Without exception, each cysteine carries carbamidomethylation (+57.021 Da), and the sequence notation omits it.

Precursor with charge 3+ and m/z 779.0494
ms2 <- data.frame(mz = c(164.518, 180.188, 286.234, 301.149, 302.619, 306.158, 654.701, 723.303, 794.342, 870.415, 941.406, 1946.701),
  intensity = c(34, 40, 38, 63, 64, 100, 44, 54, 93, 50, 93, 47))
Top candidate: NSVISVAPSPTNNLFATGSGDMR
Probability: 60%
Other candidates: something unlisted, probability 40%
Observed mass: 2334.126 Da
Explained peaks:
m/z 301.149: b3
m/z 306.158: y2
m/z 723.303: y7
m/z 794.342: y8
m/z 941.406: y9

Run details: Sampled organism(s): Aspergillus brasiliensis CBS 101740. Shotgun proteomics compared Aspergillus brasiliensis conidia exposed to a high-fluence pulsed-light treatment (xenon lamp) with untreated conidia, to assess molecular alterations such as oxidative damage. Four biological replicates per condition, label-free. Sample conditions: strain: CBS 101740; material: conidia; treatment: untreated control; dose: 0 J/cm2. The protease here was trypsin. Instrument: Q Exactive HF.